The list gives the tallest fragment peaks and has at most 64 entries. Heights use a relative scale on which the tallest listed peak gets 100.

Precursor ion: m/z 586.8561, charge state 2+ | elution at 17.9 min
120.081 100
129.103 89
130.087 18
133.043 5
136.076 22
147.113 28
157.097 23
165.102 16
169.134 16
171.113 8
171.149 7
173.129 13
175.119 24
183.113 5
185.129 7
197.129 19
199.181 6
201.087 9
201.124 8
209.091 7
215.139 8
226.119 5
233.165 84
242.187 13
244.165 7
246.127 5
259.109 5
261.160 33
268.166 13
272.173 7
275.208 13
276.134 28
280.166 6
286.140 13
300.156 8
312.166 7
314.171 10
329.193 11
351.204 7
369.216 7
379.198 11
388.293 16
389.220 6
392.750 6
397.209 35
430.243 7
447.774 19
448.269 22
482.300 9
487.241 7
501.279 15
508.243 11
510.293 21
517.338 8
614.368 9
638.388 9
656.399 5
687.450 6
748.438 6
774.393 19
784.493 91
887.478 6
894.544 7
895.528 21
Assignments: y1 +K at 147.113, y2 +K at 275.208, y3 +L at 388.293, y4 +E at 517.338, y7 +PVA at 784.493, y7^2 at 392.750, b2 +IF at 261.160, b3 +Q at 389.220, y1-H2O at 129.103, y1-NH3 at 130.087, y8-H2O at 894.544, y8-NH3 at 895.528, y8-H2O^2 at 447.774, y8-NH3^2 at 448.269, a2 at 233.165, int PV-CO at 169.134, int VA at 171.113, int PV at 197.129, int AE at 201.087, int QP at 226.119, int LK at 242.187, int PVA at 268.166, int FQ at 276.134, int VAE at 300.156, int AEL at 314.171, int PVAE at 397.209, int PVAEL at 510.293, int PVAELK at 638.388, imm F at 120.081
Ranking:
* IFQPVAELKK [99%]
Modified residues: none; Chemical formula: C56H93N13O14; Error: +1.0 ppm; Intensity explained: 69%; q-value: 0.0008; From protein: ATP-dependent 6-phosphofructokinase, platelet type (PFKP, Q01813); Position in protein: 728-737; Measured neutral mass: 1171.698 Da

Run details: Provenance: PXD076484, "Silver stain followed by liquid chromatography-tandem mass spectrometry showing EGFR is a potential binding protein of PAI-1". Sampled organism(s): Homo sapiens. Conditions of this sample: strain: Panc-1; material: pancreatic ductal adenocarcinoma cells; treatment: pull-down with bait Flag-PAI-1; extract: anti-Flag immunoprecipitate. Digest: trypsin. Fragmentation was carried out by HCD, with Q Exactive Plus as the instrument.